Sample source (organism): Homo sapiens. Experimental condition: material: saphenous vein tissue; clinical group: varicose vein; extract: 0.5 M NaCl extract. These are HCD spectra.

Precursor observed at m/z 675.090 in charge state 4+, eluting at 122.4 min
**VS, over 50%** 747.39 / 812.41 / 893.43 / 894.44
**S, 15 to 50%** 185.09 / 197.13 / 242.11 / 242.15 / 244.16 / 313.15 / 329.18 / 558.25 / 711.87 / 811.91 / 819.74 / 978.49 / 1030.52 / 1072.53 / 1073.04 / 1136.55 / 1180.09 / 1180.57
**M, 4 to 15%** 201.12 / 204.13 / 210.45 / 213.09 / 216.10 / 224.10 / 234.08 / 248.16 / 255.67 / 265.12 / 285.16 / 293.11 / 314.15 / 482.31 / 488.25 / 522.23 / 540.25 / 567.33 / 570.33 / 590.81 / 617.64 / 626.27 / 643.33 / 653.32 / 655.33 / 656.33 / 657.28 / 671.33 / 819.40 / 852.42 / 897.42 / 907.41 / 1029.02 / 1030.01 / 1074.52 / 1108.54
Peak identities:
m/z 567.33: y4
m/z 590.81: y9++
m/z 655.33: y10++
m/z 711.87: y11++
m/z 747.39: y12++
m/z 811.91: y13++
m/z 893.43: y14++
m/z 978.49: y16++
m/z 1029.02: y17++
m/z 1072.53: y18++
m/z 1136.55: y20++
m/z 1180.09: y21++
m/z 819.40: y22+++
m/z 852.42: y23+++
m/z 242.15: b3
m/z 1180.57: b23++
m/z 216.10: int. SGA
m/z 224.10: int. PSG-H2O
m/z 242.11: int. PSG
m/z 313.15: int. PSGA
m/z 812.41: y13++ 13C
m/z 1073.04: y18++ 13C
Proposed sequence: AAVPSGASTGIYEALELRDNDKTRY
Estimated confidence: 0.99
PTMs: none
Matched intensity: 52%
Source protein: Alpha-enolase (ENO1, P06733)
Position in protein: 33-57
Stretches of unproven order: G6-A7, G10-I11, L17-D21, K22-T23, R24-Y25